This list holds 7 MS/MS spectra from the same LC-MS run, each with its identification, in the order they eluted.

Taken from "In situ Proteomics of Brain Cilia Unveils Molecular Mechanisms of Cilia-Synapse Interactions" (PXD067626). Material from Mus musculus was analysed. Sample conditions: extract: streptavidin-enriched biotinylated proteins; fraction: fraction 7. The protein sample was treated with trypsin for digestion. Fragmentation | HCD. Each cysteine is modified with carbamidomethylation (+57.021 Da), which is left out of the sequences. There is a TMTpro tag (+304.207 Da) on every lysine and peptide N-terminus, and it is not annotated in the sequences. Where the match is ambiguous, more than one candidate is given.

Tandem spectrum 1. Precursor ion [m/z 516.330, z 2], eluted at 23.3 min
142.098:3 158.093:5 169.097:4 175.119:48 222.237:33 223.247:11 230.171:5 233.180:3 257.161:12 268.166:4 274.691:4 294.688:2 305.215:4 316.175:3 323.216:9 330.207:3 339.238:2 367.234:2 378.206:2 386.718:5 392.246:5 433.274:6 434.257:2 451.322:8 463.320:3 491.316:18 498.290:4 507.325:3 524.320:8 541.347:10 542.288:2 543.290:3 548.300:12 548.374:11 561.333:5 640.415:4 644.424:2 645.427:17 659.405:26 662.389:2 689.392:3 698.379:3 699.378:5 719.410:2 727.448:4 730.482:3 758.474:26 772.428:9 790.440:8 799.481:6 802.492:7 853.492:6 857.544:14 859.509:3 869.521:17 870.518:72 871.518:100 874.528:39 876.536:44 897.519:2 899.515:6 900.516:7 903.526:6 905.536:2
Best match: SVPAVVR
ID confidence: high, 95%
Cleavages seen: 5 of 6
Measured neutral mass: 1030.645 Da
Matched peaks:
y1 175.119
b4 659.405
b5 758.474
b2 491.316
b6 857.544
y2-NH3 257.161
y5 541.347
y5-NH3 524.320
b1 392.246
y1-NH3 158.093
VPA internal 268.166
y6 640.415
cleaved tag 305.215
prec-H2O++ 507.325
a5 730.482
a2 463.320
VPAV internal 367.234

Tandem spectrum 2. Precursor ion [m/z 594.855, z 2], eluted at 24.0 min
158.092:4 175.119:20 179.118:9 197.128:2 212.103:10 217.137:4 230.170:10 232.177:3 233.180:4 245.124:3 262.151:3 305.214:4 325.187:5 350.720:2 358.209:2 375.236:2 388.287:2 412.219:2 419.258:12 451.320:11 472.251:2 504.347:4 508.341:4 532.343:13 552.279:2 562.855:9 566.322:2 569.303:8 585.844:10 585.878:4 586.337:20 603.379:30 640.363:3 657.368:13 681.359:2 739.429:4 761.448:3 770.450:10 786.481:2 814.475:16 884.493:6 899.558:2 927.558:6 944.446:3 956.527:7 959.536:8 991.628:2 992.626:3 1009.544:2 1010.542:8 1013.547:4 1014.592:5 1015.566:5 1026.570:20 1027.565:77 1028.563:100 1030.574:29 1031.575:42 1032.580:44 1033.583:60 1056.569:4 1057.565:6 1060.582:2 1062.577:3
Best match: NIAPNISR
ID confidence: very high, 99%
Cleavages seen: 6 of 7
Measured neutral mass: 1187.695 Da
Matched peaks:
b3 603.379
y5 586.337
y1 175.119
b5 814.475
b2 532.343
y6 657.368
b1 419.258
prec-H2O++ 585.844
y7 770.450
y5-NH3 569.303
b6 927.558
b7 1014.592
PNI internal 325.187
cleaved tag 305.214
a2 504.347
y1-NH3 158.092
y2-NH3 245.124
y2 262.151
PNIS internal 412.219
y3-NH3 358.209
y4-NH3 472.251
a5 786.481
a6 899.558
y3 375.236

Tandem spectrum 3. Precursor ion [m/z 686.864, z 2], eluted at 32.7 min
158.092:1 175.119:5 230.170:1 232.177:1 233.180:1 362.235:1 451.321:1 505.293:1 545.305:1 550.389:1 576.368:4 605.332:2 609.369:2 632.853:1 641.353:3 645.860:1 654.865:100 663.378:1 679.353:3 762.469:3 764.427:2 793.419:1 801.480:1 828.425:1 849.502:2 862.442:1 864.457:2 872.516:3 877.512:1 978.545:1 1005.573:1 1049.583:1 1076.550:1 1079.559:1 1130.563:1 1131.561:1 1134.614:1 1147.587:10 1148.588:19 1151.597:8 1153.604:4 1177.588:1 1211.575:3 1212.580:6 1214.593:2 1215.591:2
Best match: GM(+15.99)AFTLQER
ID confidence: high, 90%
Cleavages seen: 5 of 8
Measured neutral mass: 1371.713 Da
Matched peaks:
prec-CH4SO++ 654.865
y1 175.119
y7 864.457
b5-CH4SO 764.427
y1-NH3 158.092
b8-CH4SO 1134.614
b1 362.235
b5 828.425
b4-CH4SO 663.378
b6-CH4SO 877.512
b7-CH4SO 1005.573
y6 793.419
y4 545.305

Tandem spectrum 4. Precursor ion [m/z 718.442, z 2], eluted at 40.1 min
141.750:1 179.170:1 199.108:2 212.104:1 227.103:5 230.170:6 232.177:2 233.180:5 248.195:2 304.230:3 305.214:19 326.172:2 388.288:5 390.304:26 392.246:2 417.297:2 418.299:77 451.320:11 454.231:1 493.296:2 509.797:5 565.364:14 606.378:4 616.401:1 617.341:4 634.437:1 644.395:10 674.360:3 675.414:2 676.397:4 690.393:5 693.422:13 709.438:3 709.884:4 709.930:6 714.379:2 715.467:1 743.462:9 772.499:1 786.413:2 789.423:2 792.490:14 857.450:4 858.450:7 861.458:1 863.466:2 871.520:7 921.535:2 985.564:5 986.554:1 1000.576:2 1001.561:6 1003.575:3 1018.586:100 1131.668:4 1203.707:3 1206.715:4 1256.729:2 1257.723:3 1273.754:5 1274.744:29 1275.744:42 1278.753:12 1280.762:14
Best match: LPEVQNK
ID confidence: very high, 99%
Cleavages seen: 6 of 6
Measured neutral mass: 1434.869 Da
Matched peaks:
y6 1018.586
b1 418.299
a1 390.304
cleaved tag 305.214
y4 792.490
y2 565.364
y3 693.422
y1 451.320
b3 644.395
b4 743.462
b5 871.520
y6-NH3 1001.561
prec-NH3++ 709.930
PE internal 227.103
y6++ 509.797
b6 985.564
y3-NH3 676.397
prec-H2O++ 709.438
y6-H2O 1000.576
PE-CO internal 199.108
y5 921.535
y3-H2O 675.414
PEV internal 326.172
a4 715.467
a3 616.401
PEVQ internal 454.231

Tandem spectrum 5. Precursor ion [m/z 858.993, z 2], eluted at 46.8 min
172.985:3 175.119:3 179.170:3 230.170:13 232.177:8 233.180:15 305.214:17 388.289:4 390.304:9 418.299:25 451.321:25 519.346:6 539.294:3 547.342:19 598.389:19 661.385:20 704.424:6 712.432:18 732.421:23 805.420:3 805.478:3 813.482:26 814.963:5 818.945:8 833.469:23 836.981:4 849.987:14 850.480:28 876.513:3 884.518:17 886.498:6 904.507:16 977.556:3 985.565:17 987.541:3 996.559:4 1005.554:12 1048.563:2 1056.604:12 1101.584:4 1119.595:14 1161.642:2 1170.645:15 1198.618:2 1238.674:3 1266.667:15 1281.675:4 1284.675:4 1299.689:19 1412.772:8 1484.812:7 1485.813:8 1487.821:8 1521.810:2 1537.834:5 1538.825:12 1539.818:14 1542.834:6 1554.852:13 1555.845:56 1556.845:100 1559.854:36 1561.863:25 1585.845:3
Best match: LENATATNFK
ID confidence: very high, 99%
Cleavages seen: 9 of 9
Measured neutral mass: 1715.971 Da
Matched peaks:
prec-NH3++ 850.480
y4 813.482
b1 418.299
y1 451.321
b5 833.469
b4 732.421
b3 661.385
b2 547.342
y9 1299.689
y2 598.389
y3 712.432
y5 884.518
y6 985.565
cleaved tag 305.214
b6 904.507
y8 1170.645
b9 1266.667
prec-H2O++ 849.987
b8 1119.595
y7 1056.604
b7 1005.554
a1 390.304
b6-H2O 886.498
a4 704.424
a2 519.346
y9-H2O 1281.675
b8-H2O 1101.584
a5 805.478
a9 1238.674
a6 876.513
b7-H2O 987.541
a7 977.556

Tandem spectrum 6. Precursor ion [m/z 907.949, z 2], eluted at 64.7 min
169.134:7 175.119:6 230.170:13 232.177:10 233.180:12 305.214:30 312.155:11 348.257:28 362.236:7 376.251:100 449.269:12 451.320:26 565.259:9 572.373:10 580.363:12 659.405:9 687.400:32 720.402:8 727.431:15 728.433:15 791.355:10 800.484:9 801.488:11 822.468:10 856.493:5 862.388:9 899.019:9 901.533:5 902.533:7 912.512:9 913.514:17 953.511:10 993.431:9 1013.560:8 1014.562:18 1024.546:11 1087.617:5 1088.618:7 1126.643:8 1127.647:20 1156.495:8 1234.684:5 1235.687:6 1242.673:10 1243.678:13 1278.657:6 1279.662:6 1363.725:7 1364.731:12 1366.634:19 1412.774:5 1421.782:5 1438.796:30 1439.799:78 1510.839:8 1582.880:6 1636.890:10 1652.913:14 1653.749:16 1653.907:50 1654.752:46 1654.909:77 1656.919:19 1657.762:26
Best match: GSPLYMAPEMVCR
ID confidence: high, 90%
Cleavages seen: 8 of 12
Measured neutral mass: 1813.883 Da
Matched peaks:
cleaved tag 305.214
y11 1366.634
b2 449.269
b7 1024.546
b5 822.468
y6 791.355
b6 953.511
b4 659.405
y7 862.388
y4 565.259
y8 993.431
y9 1156.495
b1 362.236
y1 175.119

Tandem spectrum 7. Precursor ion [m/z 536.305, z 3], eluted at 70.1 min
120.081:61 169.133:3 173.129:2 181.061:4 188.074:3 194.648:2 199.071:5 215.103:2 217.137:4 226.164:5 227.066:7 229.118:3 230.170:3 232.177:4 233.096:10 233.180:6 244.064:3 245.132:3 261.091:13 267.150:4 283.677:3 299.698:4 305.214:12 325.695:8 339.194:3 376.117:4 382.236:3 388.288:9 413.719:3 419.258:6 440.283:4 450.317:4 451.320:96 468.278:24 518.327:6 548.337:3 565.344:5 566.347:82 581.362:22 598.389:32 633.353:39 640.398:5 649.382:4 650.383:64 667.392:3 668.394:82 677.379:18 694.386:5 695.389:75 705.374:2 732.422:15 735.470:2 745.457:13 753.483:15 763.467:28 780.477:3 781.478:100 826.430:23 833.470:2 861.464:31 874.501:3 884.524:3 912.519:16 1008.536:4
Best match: YLSLMEDK
ID confidence: very high, 99%
Cleavages seen: 7 of 7
Measured neutral mass: 1605.893 Da
Matched peaks:
b4 781.478
y1 451.320
b3 668.394
y2 566.347
y3 695.389
b3-H2O 650.383
b4-H2O 763.467
b1 468.278
y4 826.430
b2 581.362
y3-H2O 677.379
b5 912.519
a4 753.483
ME internal 261.091
cleaved tag 305.214
ME-CO internal 233.096
a3 640.398
y1++ 226.164
y6-H2O 1008.536
LM-CO internal 217.137
MED internal 376.117
a1 440.283
y3-H2O++ 339.194
y2++ 283.677
y2-H2O 548.337
LM internal 245.132
a5 884.524
y4++ 413.719